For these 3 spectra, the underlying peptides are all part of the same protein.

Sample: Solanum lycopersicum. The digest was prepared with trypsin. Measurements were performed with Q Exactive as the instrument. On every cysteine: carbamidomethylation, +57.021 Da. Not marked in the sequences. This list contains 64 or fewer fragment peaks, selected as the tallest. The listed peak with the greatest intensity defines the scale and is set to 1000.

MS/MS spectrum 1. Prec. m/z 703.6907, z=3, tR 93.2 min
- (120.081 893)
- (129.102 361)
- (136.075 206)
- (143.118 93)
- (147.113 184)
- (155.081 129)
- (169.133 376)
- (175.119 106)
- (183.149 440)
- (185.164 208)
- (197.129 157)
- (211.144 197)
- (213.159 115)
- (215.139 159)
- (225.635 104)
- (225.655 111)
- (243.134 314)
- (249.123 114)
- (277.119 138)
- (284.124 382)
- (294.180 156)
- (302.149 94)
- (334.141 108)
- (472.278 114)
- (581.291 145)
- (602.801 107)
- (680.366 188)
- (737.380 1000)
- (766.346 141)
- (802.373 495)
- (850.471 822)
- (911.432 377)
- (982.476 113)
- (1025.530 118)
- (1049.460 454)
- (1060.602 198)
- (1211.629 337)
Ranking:
* FEGITM(ox)APADPILGVSEAFK [99%]
Identified fragments: Imm-F (120.081), y1-H2O (129.102), y1 (147.113), PI-CO internal (183.149), IT-H2O internal (197.129), PI internal (211.144), IT internal (215.139), a2 (249.123), b2 (277.119), PAD internal (284.124), y2 (294.180), b3 (334.141), y5 (581.291), y6 (680.366), y7 (737.380), b7 (766.346), y8 (850.471), b10 (1049.460), y10 (1060.602)

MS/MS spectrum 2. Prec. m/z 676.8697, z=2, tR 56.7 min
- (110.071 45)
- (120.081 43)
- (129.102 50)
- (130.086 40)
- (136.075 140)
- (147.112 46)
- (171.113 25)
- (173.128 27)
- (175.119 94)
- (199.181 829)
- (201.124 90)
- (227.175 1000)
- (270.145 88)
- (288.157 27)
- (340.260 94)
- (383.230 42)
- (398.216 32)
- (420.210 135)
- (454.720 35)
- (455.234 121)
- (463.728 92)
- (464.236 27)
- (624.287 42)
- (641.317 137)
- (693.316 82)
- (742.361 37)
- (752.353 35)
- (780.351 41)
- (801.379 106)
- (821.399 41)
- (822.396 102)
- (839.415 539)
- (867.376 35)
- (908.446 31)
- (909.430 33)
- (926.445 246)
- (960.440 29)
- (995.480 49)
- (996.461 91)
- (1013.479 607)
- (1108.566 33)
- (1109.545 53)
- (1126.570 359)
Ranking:
* ILISSPTWGNHK [99%]
Identified fragments: Imm-H (110.071), y1-H2O (129.102), y1-NH3 (130.086), y1 (147.112), IS-CO internal (173.128), a2 (199.181), IS internal (201.124), b2 (227.175), ISS-H2O internal (270.145), ISS internal (288.157), b3 (340.260), y3 (398.216), y7^2+ (420.210), y8-H2O^2+ (454.720), y4 (455.234), y8^2+ (463.728), y5-NH3 (624.287), y5 (641.317), y6 (742.361), y7-H2O (821.399), y7-NH3 (822.396), y7 (839.415), y8-H2O (908.446), y8-NH3 (909.430), y8 (926.445), y9-H2O (995.480), y9-NH3 (996.461), y9 (1013.479), y10-H2O (1108.566), y10-NH3 (1109.545), y10 (1126.570)

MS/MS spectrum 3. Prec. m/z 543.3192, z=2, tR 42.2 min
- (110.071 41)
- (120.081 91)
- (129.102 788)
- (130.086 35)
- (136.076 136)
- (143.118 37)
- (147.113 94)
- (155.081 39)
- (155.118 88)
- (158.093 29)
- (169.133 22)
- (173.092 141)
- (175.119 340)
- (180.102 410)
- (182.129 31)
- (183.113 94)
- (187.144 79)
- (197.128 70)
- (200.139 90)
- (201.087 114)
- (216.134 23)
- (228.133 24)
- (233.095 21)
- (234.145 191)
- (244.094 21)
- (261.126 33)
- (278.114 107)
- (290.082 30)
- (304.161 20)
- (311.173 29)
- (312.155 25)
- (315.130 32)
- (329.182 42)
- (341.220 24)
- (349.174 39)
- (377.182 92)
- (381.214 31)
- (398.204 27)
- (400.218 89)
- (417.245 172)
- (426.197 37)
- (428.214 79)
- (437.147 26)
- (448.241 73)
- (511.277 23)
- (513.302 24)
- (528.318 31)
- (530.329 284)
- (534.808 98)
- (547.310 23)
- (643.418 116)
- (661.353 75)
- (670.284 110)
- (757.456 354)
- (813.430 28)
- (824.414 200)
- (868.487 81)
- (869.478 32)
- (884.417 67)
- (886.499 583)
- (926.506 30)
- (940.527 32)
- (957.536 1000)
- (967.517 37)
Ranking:
* KAENLILER [99%]
Identified fragments: y1-NH3 (158.093), AE-CO internal (173.092), y1 (175.119), b2-H2O (182.129), b2-NH3 (183.113), b2 (200.139), AE internal (201.087), NL internal (228.133), EN internal (244.094), y2 (304.161), b3-H2O (311.173), b3-NH3 (312.155), AEN internal (315.130), b3 (329.182), NLI internal (341.220), y3-NH3 (400.218), y3 (417.245), b4-NH3 (426.197), AENL internal (428.214), y4-NH3 (513.302), y4 (530.329), parent-NH3^2+ (534.808), y5 (643.418), y6 (757.456), y7-H2O (868.487), y7-NH3 (869.478), y7 (886.499), y8 (957.536)

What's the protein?
Aspartate aminotransferase (LOC101261642, A0A3Q7HNA9).

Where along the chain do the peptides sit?
FEGITMAPADPILGVSEAFK (62-81), KAENLILER (111-119), ILISSPTWGNHK (183-194).

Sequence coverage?
Of the 462 residues in the protein, the peptides cover 41, or 9%.